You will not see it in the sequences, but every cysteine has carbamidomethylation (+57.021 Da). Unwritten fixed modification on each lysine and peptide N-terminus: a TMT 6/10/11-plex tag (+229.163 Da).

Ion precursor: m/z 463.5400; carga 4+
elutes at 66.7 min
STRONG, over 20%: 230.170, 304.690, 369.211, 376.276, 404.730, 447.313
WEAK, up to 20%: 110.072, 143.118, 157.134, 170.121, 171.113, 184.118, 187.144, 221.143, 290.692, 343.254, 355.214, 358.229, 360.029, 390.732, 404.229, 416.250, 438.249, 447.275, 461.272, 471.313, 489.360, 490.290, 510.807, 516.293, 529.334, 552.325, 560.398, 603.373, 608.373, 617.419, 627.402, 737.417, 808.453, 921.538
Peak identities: 376.276 = y(1) +K, 447.313 = y(2) +A, 560.398 = y(3) +L, 617.419 = y(4) +G, 358.229 = b(1) +Q, 471.313 = b(2) +L, 608.373 = b(3) +H, 304.690 = b(3)^2+, 737.417 = b(4) +E, 369.211 = b(4)^2+, 808.453 = b(5) +A, 404.730 = b(5)^2+, 921.538 = b(6) +I, 461.272 = b(6)^2+, 510.807 = b(7)^2+ +V, 552.325 = b(8)-18^2+, 143.118 = int. LG-28, 171.113 = int. LG, 110.072 = immonium H, 230.170 = cleaved tag
Rank 1: QLHEAIVTLGLAK
Chance of being right: 90%
Molecular formula: C79[13C]8H149N19[15N]2O22
Calculated mass: 1850.1395 Da
Intensity explained: 78%
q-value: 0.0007
From protein: Leucine-rich PPR motif-containing protein, mitochondrial (Lrpprc, Q6PB66)
Position in protein: 806-818
Order not fixed by the main ion series: T8-L9

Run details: organism=Mus musculus. Experimental condition: material: skeletal muscle. Cleaved with trypsin. MS used: Q Exactive HF.